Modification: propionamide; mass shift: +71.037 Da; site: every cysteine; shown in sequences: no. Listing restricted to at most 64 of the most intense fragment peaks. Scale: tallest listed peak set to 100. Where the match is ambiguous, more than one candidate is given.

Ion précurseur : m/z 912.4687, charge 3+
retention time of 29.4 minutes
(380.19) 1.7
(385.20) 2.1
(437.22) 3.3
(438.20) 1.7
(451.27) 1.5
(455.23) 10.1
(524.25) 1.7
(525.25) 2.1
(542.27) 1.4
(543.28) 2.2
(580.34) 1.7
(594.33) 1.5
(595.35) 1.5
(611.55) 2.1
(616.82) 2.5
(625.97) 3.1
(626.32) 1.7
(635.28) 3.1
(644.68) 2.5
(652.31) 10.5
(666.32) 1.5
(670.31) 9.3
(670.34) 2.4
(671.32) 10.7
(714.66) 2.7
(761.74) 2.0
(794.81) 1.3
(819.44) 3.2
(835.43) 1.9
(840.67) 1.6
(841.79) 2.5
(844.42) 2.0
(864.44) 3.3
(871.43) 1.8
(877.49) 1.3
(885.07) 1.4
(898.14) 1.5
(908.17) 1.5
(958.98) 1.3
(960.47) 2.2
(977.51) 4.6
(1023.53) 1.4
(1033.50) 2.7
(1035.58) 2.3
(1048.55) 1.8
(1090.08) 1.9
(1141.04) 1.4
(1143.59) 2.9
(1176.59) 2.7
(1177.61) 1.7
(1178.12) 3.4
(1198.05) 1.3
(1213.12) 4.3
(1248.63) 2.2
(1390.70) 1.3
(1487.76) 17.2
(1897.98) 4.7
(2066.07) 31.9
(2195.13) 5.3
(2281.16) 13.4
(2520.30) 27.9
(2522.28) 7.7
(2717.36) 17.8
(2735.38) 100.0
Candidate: GSAPAASQPAGKPQPGPSTATGPQPAGPPR
Certainty: strong, 90%
Calculated mass: 2734.3787 Da | Precursor mass error: +2.0 ppm | Intensity explained: 69% | Cleavages seen: 13 of 29 | Species: Homo sapiens | Precursor neutral mass: 2734.384 Da
Ions assigned: precursor (2735.38) | y22 (2066.07) | y27 (2520.30) | y16 (1487.76) | y24 (2281.16) | b8-H2O (652.31) | b6 (455.23) | b8 (670.31) | y20 (1897.98) | y10 (977.51) | b6-H2O (437.22) | y28^3+ (864.44) | y8 (819.44) | y25^2+ (1176.59) | b14 (1248.63) | b19^2+ (844.42) | y11 (1048.55) | b20-NH3^2+ (871.43) | internal PQPG (380.19) | b7-H2O (524.25) | internal KPQP (451.27) | y6 (594.33) | b12 (1023.53) | y15 (1390.70) | b22^2+ (958.98)

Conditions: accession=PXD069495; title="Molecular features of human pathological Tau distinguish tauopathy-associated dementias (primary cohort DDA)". The sample comes from Homo sapiens. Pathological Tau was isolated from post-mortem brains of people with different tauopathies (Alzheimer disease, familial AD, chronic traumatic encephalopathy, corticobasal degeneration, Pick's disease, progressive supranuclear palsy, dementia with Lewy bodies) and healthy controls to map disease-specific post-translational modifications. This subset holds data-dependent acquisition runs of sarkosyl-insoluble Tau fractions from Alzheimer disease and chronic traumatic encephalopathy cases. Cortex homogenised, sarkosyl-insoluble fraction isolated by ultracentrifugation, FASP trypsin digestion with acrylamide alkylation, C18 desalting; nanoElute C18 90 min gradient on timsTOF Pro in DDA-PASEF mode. Experimental condition: material: cerebral cortex; clinical group: chronic traumatic encephalopathy; extract: sarkosyl-insoluble fraction. Proteolysis was carried out with trypsin. Mass spectrometer: timsTOF Pro.